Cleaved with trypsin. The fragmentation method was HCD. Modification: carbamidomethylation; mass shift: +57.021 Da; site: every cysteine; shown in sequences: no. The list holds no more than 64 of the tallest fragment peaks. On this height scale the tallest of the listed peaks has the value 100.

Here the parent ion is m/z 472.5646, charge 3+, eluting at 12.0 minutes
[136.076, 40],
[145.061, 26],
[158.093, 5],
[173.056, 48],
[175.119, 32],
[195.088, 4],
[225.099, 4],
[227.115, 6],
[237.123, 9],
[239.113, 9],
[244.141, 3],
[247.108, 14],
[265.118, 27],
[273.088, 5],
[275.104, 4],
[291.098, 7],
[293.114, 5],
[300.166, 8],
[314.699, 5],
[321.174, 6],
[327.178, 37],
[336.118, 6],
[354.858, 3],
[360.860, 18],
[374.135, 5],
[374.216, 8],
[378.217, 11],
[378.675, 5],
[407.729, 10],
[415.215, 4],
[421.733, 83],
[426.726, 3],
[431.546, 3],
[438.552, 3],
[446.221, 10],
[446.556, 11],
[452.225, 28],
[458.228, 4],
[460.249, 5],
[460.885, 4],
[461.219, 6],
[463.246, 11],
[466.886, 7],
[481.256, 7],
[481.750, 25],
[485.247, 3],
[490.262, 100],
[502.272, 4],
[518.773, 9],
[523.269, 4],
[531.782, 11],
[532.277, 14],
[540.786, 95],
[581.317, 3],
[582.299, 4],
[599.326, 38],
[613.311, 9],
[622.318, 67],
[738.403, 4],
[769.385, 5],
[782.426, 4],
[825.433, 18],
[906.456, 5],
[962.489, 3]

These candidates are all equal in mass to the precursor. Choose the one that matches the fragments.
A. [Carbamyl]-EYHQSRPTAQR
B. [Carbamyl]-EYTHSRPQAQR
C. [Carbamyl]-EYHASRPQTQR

The answer is B. Count of matched b and y ions: 6 for A, 12 for B and 6 for C.

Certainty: 0.99
Annotated peaks:
136.076,Y immonium
145.061,a1
158.093,y1-NH3
173.056,b1
175.119,y1
225.099,int. HS
237.123,int. YT-CO
239.113,int. TH
244.141,int. SR
247.108,int. YT-H2O
265.118,int. YT
300.166,y5++
327.178,y8+++
336.118,b2
360.860,y9+++
374.216,y3
378.217,y6++
415.215,y10+++
421.733,y7++
466.886,parent-NH3+++
481.256,y8-H2O++
481.750,y8-NH3++
485.247,y4-NH3
490.262,y8++
502.272,y4
531.782,y9-H2O++
532.277,y9-NH3++
540.786,y9++
582.299,y5-NH3
599.326,y5
613.311,y10-H2O++
622.318,y10++
738.403,y6-NH3
825.433,y7-NH3
962.489,y8-NH3